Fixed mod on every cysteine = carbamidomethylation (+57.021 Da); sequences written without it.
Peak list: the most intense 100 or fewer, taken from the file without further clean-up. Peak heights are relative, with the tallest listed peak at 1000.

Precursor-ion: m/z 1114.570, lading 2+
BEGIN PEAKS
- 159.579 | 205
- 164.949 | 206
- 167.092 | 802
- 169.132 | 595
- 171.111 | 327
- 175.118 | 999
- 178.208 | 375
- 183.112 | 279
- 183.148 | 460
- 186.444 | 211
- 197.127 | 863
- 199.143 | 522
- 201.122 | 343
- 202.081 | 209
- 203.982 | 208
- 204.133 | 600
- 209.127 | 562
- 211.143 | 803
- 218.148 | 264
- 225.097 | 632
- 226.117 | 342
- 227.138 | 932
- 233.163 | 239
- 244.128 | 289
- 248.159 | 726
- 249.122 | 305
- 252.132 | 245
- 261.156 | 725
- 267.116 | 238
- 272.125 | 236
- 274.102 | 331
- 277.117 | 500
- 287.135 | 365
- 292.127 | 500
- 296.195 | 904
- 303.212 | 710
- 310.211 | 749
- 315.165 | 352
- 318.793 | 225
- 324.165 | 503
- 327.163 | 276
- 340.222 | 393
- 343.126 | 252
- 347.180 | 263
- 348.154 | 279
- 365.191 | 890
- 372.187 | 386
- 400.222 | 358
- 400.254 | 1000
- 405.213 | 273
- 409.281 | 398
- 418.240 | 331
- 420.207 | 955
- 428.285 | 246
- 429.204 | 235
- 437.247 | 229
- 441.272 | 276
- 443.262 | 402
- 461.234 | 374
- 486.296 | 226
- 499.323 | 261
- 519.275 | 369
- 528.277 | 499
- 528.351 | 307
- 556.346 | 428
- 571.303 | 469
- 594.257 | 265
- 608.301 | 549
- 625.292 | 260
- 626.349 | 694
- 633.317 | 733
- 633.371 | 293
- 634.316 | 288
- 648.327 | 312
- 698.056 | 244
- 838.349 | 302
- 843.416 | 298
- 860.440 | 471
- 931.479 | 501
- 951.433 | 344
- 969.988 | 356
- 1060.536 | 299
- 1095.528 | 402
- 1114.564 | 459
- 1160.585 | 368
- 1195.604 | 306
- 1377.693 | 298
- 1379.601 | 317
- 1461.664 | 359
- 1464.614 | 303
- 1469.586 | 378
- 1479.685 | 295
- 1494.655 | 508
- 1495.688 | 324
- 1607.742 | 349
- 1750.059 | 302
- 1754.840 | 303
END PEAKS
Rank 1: (ac)-LALTNAQSNLTQANINVGDTK
Probability correct: 90%
Modified residues: acetylation on the N-terminus
Calculated mass: 2227.1444 Da
Matched intensity: 20%
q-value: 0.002
Protein match: Efflux transporter, RND family, MFP subunit (Fjoh_1267, A5FKH6)
Location: 146-166
Taxon: Flavobacterium johnsoniae
Order not fixed by the main ion series: L1-A2, N5-A6, Q7-L10, T11-Q12, N14-I15, G18-D19, T20-K21
Marked peaks:
248.16 → y2
420.21 → y4
519.28 → y5
633.32 → y6
860.44 → y8
931.48 → y9
1160.59 → y11
227.14 → b2
340.22 → b3
441.27 → b4
626.35 → b6
843.42 → y8-NH3
209.13 → b2-H2O
199.14 → a2
634.32 → y6 M+1

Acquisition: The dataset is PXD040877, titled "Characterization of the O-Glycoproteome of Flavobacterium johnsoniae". This sample is of Flavobacterium johnsoniae UW101 origin. Recorded for this sample: strain: UW101; material: soluble fraction; extract: SDS-PAGE gel bands, trypsin digest. Digest: trypsin. Spectrometer: Orbitrap Fusion Lumos.